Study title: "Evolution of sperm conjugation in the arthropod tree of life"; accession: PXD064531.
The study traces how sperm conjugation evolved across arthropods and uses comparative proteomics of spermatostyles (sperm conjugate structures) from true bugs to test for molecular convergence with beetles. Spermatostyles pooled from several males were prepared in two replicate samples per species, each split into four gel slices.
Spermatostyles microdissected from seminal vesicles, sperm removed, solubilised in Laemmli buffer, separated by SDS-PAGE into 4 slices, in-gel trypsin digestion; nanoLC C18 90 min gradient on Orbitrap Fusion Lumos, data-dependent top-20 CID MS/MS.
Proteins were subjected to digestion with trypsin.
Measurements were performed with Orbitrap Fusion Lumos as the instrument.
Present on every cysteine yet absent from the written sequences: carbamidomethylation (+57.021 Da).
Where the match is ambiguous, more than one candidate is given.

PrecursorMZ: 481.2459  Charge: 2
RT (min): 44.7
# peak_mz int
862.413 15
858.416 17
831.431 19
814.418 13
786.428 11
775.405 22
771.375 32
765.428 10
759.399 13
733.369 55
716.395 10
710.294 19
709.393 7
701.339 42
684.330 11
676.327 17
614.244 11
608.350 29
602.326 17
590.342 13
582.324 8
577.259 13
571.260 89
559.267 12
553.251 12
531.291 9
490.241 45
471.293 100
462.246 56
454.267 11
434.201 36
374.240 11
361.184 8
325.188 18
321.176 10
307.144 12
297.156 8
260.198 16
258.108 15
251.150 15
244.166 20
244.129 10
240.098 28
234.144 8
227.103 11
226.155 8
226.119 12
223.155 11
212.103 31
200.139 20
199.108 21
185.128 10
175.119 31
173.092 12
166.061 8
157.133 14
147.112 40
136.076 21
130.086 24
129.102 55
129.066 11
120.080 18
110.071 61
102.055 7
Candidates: {"GDEDVLVSK": "fairly high, 90%"}
PTMs: none
Calculated mass: 960.4764 Da
Mass error: +0.9 ppm
Cleavages seen: 2 of 8
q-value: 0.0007
Source protein: EFHB C-terminal EF-hand domain-containing protein (g.33880, A0A1B6GJ81)
Neutral mass: 960.477 Da
Order not shown by the fragments: G1-V7
Explained peaks: y1-H2O at 129.102, y1 at 147.112, y1-NH3 at 130.086, y2 at 234.144, E immonium at 102.055